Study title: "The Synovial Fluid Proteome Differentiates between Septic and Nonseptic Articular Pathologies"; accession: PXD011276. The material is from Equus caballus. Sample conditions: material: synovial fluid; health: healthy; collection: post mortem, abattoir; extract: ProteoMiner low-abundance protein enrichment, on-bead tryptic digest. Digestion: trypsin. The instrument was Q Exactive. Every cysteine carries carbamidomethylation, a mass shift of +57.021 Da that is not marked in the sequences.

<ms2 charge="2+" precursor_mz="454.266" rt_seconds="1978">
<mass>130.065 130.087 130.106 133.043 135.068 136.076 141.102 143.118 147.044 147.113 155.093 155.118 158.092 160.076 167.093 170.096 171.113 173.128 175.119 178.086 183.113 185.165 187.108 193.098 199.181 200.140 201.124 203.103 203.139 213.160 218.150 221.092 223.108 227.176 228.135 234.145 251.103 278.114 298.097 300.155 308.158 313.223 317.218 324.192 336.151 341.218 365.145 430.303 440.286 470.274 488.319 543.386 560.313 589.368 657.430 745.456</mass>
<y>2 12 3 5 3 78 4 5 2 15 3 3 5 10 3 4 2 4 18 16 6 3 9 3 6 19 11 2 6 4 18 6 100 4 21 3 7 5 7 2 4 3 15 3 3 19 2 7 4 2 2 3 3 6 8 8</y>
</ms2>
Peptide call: SYNLIVAK (confidence 0.99)
Formula: C42H70N10O12
Monoisotopic mass: 906.5175 Da
Explained intensity: 69%
Bond coverage: 6 of 7
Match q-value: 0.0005
From protein: Protein 4.1 (EPB41L2, A0A3Q2LMX0)
Species: Equus caballus
Residues whose order the peaks leave open: S1-Y2
Annotation:
223.108  a2
136.076  immonium Y
228.135  int NL
200.140  y2-18
341.218  int NLI
218.150  y2
317.218  y3
147.113  y1
130.087  y1-17
201.124  y2-17
657.430  y6
430.303  y4
251.103  b2
199.181  int LI-28
143.118  int VA-28
278.114  int YN
213.160  int IV
440.286  int NLIV
227.176  int LI
185.165  int IV-28
543.386  y5
365.145  b3
171.113  int VA